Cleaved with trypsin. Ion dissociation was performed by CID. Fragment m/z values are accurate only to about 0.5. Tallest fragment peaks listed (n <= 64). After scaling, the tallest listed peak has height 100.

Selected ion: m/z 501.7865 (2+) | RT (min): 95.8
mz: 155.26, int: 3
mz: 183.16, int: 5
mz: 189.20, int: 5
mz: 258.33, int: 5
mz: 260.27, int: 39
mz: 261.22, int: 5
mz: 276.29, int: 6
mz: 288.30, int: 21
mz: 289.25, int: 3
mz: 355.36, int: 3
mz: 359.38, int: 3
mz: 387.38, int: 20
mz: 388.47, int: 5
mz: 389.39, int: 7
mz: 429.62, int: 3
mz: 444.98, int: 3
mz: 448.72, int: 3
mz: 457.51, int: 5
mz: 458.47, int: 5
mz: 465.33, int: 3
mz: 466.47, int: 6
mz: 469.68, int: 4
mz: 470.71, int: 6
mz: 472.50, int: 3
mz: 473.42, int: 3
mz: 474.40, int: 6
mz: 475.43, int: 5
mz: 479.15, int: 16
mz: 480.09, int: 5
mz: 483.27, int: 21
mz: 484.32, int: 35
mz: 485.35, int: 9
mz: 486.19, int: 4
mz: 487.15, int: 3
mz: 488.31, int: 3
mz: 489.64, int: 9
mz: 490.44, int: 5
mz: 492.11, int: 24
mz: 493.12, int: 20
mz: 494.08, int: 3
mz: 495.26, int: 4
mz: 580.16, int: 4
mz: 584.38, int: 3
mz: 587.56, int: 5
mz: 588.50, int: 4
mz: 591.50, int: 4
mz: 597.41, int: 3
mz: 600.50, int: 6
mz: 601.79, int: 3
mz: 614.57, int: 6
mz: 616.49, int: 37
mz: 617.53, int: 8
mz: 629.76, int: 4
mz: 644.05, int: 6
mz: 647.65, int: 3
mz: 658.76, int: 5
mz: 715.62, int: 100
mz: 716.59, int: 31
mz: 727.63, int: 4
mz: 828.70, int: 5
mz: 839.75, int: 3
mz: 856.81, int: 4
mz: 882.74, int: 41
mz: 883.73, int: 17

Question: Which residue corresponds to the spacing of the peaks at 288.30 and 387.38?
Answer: Peak-to-peak difference 99.08; matches valine (V), residue mass 99.07.

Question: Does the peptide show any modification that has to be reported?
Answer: Yes, the peptide carries propionamide on C1.

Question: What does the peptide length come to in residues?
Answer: Peptide length = 8 residues.

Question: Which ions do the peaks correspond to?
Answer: y2-H2O at 258.33 | a2 at 260.27 | y2 at 276.29 | b2 at 288.30 | a3 at 359.38 | b3 at 387.38 | b3 isotope at 388.47 | y3 at 389.39 | a4 at 473.42 | b4-H2O at 483.27 | b4-NH3 at 484.32 | b4-NH3 isotope at 485.35 | b5-NH3 at 597.41 | b5 at 614.57 | y5 at 616.49 | y5 isotope at 617.53 | y6 at 715.62 | y6 isotope at 716.59 | b6 at 727.63 | y7 at 828.70

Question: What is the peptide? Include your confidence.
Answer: C(pam)LVNLIEK (probable)

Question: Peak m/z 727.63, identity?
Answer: What appears at m/z 727.63 is b6, namely the first 6 residues (CLVNLI), charge 1+.

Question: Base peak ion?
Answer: m/z: 715.62 | Ion: y6 | Description: the last 6 residues (VNLIEK), charge 1+